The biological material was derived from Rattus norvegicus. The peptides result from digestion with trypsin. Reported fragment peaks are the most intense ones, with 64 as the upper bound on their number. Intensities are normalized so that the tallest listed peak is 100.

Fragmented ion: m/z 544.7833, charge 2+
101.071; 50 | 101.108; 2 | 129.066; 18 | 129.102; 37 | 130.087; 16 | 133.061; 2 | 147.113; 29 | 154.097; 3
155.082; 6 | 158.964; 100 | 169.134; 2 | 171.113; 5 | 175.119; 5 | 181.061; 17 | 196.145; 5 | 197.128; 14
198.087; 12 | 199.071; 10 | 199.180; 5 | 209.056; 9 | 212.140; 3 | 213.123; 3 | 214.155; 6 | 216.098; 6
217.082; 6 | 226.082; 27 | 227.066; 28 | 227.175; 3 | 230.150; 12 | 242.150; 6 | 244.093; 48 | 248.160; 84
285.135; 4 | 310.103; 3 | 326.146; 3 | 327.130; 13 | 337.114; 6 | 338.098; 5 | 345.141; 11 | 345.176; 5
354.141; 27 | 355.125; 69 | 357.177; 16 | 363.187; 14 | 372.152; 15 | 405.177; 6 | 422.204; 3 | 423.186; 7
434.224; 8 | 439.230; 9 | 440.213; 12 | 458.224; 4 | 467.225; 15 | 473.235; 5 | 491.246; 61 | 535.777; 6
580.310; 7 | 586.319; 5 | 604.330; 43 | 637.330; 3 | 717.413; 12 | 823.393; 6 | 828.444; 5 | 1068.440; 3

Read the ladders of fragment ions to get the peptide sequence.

Precursor m/z = 544.7833, charge = 2+, neutral mass = 1087.552 Da.

In the y series, reading runs from the C-terminus and begins at water plus a proton (19.018):
y1 147.113: +128.095 = K
y2 248.160: +101.047 = T
y3 363.187: +115.027 = D
y4 434.224: +71.037 = A
y5 491.246: +57.022 = G
y6 604.330: +113.084 = L/I
y7 717.413: +113.083 = L/I
Step from the last y ion to MH+: 371.15 = an unassigned stretch

For the b series, read from the N-terminus and start from a proton (1.007):
b2 244.093: +243.086 = possibly D + Q, or E + N, or G + W (order not shown)
b3 372.152: +128.059 = Q

Together the steps give [243.086 Da]QLLGADTK, with each open stretch written as its mass. Each L may be isoleucine.

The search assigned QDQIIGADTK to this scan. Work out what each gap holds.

243.086 = QD (calculated 243.086)
The peptide's calculated mass is 1087.551 Da.

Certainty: almost certain, 99%
Ions assigned:
mz,ion
101.071,a1
101.108,imm. K
129.066,int. GA
129.102,y1-H2O
130.087,y1-NH3
147.113,y1
171.113,int. IG
199.071,int. DT-H2O
199.180,int. II-CO
214.155,int. QI-CO
216.098,a2
217.082,int. DT
226.082,b2-H2O
227.066,b2-NH3
227.175,int. II
230.150,y2-H2O
242.150,int. QI
244.093,b2
248.160,y2
345.141,int. GADT
345.176,y3-H2O
354.141,b3-H2O
355.125,b3-NH3
357.177,int. DQI
363.187,y3
372.152,b3
434.224,y4
467.225,b4-H2O
473.235,y5-H2O
491.246,y5
535.777,precursor-H2O 2+
580.310,b5-H2O
586.319,y6-H2O
604.330,y6
637.330,b6-H2O
717.413,y7
823.393,b8-H2O
828.444,y8-NH3